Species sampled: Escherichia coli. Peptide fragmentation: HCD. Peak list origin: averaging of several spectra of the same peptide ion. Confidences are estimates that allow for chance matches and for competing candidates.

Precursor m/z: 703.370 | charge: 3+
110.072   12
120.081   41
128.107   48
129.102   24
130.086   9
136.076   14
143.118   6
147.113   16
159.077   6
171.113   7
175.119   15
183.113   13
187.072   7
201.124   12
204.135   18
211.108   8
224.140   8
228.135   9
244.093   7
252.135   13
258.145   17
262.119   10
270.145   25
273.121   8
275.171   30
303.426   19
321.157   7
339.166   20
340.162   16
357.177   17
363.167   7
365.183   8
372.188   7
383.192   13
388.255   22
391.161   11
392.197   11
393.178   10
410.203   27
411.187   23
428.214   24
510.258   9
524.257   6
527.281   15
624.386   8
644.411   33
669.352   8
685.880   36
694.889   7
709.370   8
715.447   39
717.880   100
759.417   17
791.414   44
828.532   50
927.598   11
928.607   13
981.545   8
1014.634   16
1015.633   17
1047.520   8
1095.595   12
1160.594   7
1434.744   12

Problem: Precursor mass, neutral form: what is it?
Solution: 2107.088 Da, found by subtracting 1.00728 from the m/z and multiplying the difference by 3.

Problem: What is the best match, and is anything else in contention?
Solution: [+42.0106]-LNSAVFPGGQGGPLM[+15.9949]HVIAGK (99%)

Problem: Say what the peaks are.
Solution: 110.07 -> imm H, 120.08 -> imm F, 128.11 -> a1, 129.10 -> y1-H2O, 130.09 -> y1-NH3, 143.12 -> internal AV-CO, 147.11 -> y1, 159.08 -> internal SA, 171.11 -> internal AV, 204.14 -> y2, 252.14 -> b2-H2O, 258.15 -> y3-NH3, 270.15 -> b2, 273.12 -> internal NSA, 275.17 -> y3, 339.17 -> b3-H2O, 340.16 -> internal PGGQ, 357.18 -> b3, 372.19 -> internal NSAV, 388.26 -> y4, 410.20 -> b4-H2O, 411.19 -> b4-NH3, 428.21 -> b4, 510.26 -> b5-NH3, 527.28 -> b5, 624.39 -> y6, 669.35 -> y14++, 685.88 -> y15-CH4SO++, 709.37 -> y15-NH3++, 717.88 -> y15++, 759.42 -> y16-CH4SO++, 791.41 -> y16++, 1095.60 -> y11, 1434.74 -> y15

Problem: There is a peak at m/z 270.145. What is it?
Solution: What appears at m/z 270.145 is b2, namely the first 2 residues (LN), charge 1+.

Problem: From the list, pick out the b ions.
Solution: b2, b3, b4 and b5.